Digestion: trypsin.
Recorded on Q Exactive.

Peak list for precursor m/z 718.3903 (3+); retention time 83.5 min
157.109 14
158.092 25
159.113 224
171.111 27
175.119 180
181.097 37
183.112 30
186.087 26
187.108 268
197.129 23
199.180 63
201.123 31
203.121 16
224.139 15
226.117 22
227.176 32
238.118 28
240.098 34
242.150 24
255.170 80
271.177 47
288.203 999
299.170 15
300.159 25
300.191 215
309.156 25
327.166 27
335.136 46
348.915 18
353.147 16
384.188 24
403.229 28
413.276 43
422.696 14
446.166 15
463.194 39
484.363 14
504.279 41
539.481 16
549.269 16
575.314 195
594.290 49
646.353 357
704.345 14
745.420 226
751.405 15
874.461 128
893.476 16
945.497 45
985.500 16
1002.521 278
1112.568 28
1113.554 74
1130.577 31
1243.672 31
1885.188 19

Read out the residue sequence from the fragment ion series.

In neutral form, the 3+ precursor at m/z 718.3903 has a mass of 2152.149 Da.

Reading the y ions from the C-terminus, with water plus a proton (19.018) as the start:
y1 175.119: +156.101 = R
y2 288.203: +113.084 = L/I
y3 403.229: +115.026 = D
y4 504.279: +101.050 = T
y5 575.314: +71.035 = A
y6 646.353: +71.039 = A
y7 745.420: +99.067 = V
y8 874.461: +129.041 = E
y9 945.497: +71.036 = A
y10 1002.521: +57.024 = G
y11 1130.577: +128.056 = Q
y12 1243.672: +113.095 = L/I
Going from the last y ion to the whole peptide (MH+): 909.48 = a stretch of undetermined residues

Stepping through the b ions from the N-terminus, beginning from a proton (1.007):
b2 187.108: +186.101 = tentatively S + V, order unknown
b3 300.191: +113.083 = L/I
b4 413.276: +113.085 = L/I

b 413.276 plus y 1243.672 differs from the neutral mass plus two protons by 497.22 = a stretch of undetermined residues

These steps get as far as (186.101 Da)LL(497.22 Da)LQGAEVAATDLR, leaving the gaps open. Leu and Ile weigh the same, so both are written L.

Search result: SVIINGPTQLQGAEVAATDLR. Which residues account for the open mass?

SV weighs 186.100, for the gap of 186.101.
NGPTQ weighs 497.223, for the gap of 497.22.
Whole peptide: calculated 2152.149 Da, measured 2152.149.

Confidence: near certain, 99%
Peak annotations: 175.12: y1, 288.20: y2, 403.23: y3, 504.28: y4, 575.31: y5, 646.35: y6, 745.42: y7, 874.46: y8, 945.50: y9, 1002.52: y10, 1130.58: y11, 1243.67: y12, 187.11: b2, 300.19: b3, 413.28: b4, 157.11: y1-H2O, 158.09: y1-NH3, 271.18: y2-NH3, 985.50: y10-NH3, 1112.57: y11-H2O, 1113.55: y11-NH3, 893.48: b9-NH3, 159.11: a2, 171.11: int VA, 186.09: int QG, 199.18: int II-CO, 227.18: int II, 242.15: int QL, 299.17: int LQG, 309.16: int PTQ-H2O, 327.17: int PTQ, 384.19: int GPTQ